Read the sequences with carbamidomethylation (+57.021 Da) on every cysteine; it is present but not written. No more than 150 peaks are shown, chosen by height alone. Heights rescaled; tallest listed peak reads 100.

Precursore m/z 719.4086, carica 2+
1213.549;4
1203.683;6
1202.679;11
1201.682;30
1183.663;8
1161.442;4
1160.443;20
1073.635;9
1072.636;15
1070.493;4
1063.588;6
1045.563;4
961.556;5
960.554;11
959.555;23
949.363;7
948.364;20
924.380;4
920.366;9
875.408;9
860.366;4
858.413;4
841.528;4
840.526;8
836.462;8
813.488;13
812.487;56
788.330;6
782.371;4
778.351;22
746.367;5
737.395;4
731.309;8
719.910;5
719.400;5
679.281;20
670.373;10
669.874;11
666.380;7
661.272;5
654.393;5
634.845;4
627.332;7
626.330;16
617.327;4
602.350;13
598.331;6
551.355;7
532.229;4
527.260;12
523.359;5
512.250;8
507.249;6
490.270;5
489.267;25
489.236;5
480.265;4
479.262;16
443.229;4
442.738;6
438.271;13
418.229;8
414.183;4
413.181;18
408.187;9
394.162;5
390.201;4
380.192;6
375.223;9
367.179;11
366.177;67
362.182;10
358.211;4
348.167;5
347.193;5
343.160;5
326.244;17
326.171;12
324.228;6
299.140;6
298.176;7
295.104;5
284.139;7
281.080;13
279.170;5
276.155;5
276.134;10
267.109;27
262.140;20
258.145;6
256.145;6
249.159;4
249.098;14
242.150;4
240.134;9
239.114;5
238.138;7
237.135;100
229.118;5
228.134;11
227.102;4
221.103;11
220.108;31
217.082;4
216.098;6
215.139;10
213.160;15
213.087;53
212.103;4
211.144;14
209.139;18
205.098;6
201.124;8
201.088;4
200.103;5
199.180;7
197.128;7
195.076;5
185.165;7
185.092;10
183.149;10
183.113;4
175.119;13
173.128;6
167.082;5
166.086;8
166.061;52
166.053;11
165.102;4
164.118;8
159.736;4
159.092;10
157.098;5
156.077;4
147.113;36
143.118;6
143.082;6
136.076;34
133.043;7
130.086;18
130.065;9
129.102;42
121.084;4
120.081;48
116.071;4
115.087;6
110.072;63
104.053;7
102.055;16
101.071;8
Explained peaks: 147.113 is y1 +K | 262.140 is y2 +D | 375.223 is y3 +I | 489.267 is y4 +N | 602.350 is y5 +L | 812.487 is y7 +PL | 959.555 is y8 +F | 1072.636 is y9 +L | 1201.682 is y10 +E | 669.874 is y11++ +H | 237.135 is b2 +VH | 366.177 is b3 +E | 479.262 is b4 +L | 626.330 is b5 +F | 836.462 is b7 +PL | 1063.588 is b9 +LN | 129.102 is y1-H2O | 130.086 is y1-NH3 | 1183.663 is y10-H2O | 348.167 is b3-H2O | 209.139 is a2 | 598.331 is a5 | 183.149 is int. PL-CO | 201.124 is int. ID-CO | 211.144 is int. PL | 228.134 is int. LN | 229.118 is int. ID | 239.114 is int. HE-CO | 249.098 is int. HE-H2O | 267.109 is int. HE | 324.228 is int. PLL | 343.160 is int. NID | 358.211 is int. LFP | 362.182 is int. HEL-H2O | 380.192 is int. HEL | 390.201 is int. ELF | 438.271 is int. PLLN | 527.260 is int. HELF | 551.355 is int. PLLNI | 666.380 is int. PLLNID | 102.055 is immonium E | 110.072 is immonium H | 120.081 is immonium F | 121.084 is immonium F 13C | 238.138 is b2 13C | 367.179 is b3 13C | 480.265 is b4 13C | 490.270 is y4 13C | 627.332 is b5 13C | 670.373 is y11++ 13C | 813.488 is y7 13C | 960.554 is y8 13C | 961.556 is y8 13C2 | 1073.635 is y9 13C | 1202.679 is y10 13C | 1203.683 is y10 13C2
Rank 1: VHELFPLLNIDK, probability 0.99
Theoretical neutral mass: 1436.8028 Da; Bonds covered: 10 of 11; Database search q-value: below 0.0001; Protein's organism: Dicentrarchus labrax; Order taken from the database: P6-L7

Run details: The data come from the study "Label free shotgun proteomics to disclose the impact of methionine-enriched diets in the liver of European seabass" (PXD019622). Taxonomy: Dicentrarchus labrax. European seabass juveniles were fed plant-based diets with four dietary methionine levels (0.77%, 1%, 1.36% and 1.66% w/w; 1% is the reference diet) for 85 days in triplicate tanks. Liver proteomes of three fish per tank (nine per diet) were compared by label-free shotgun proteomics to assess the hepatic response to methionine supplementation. Conditions of this sample: material: liver; time: 85 days of feeding. Protein cleavage by trypsin. Data acquired on Q Exactive.